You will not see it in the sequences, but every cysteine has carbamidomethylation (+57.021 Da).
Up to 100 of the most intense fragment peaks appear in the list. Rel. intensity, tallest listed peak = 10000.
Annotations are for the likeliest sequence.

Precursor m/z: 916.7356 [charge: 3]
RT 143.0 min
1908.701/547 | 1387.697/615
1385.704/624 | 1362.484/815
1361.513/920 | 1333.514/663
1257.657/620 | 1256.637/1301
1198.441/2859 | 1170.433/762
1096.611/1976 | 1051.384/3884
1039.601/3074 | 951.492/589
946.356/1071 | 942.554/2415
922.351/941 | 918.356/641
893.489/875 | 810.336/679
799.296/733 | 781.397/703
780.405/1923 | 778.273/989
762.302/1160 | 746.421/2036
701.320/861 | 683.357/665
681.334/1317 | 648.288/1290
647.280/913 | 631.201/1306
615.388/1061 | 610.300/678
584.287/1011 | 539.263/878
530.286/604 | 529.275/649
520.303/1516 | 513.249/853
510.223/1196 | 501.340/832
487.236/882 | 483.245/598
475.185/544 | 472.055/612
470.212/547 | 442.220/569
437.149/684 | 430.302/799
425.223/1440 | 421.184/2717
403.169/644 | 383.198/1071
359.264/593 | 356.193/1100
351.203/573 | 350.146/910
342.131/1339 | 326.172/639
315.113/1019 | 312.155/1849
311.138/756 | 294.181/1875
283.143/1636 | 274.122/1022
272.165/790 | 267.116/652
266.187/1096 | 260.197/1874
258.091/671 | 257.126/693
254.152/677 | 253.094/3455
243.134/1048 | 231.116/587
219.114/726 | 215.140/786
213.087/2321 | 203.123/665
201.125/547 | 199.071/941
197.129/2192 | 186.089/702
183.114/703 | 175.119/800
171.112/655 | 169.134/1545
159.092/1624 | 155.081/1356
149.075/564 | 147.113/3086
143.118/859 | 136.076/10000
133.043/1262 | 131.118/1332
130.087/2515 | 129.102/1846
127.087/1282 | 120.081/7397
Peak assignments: 120.081 [imm. F], 127.087 [internal GP-CO], 129.102 [y1-H2O], 130.087 [y1-NH3], 133.043 [imm. C(cam)], 136.076 [imm. Y], 143.118 [internal AV-CO], 147.113 [y1], 155.081 [internal GP], 169.134 [internal PV-CO], 171.112 [internal AV], 186.089 [internal NA], 197.129 [internal PV], 203.123 [internal VM-CO], 231.116 [internal VM], 253.094 [b2], 257.126 [internal NAA], 260.197 [y2], 283.143 [internal FY-CO], 294.181 [internal PPV], 311.138 [internal FY], 315.113 [internal CGP], 342.131 [internal PED], 350.146 [b3], 351.203 [internal GPPV], 356.193 [internal NAAV], 359.264 [y3], 403.169 [b4-H2O], 421.184 [b4], 425.223 [internal PPVM], 430.302 [y4], 437.149 [internal CEF], 501.340 [y5], 510.223 [internal PAPED], 513.249 [internal PVMNA], 520.303 [y10^2], 539.263 [internal PPVMN], 584.287 [internal PVMNAA], 610.300 [internal PPVMNA], 615.388 [y6], 631.201 [internal PEDCE], 647.280 [b6], 746.421 [y7], 762.302 [b7], 778.273 [internal PEDCEF], 922.351 [b8], 942.554 [y9], 1039.601 [y10], 1051.384 [b9], 1096.611 [y11], 1198.441 [b10], 1256.637 [y12], 1333.514 [a11], 1361.513 [b11], 1387.697 [y13]
Proposed sequence: DHPAPEDCEFYMCGPPVMNAAVIK
Certainty: 0.99
Modifications: only the fixed ones | Calculated monoisotopic mass: 2747.1852 Da | Precursor mass error: -0.1 ppm | Cleavages seen: 20 of 23 | From protein: Na(+)-translocating NADH-quinone reductase subunit F (nqrF, B4EUT9) | Protein positions: 366-389 | Species: Proteus mirabilis | Neutral mass: 2747.185 Da

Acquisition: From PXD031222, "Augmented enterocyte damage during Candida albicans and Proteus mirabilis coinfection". Species in the dataset: Candida albicans and Proteus mirabilis HI4320. Sample conditions: strain: HI4320; medium: KBM cell culture medium; treatment: none (unconditioned medium); time: 5 h. Proteins were digested with trypsin. Which instrument? Q Exactive HF.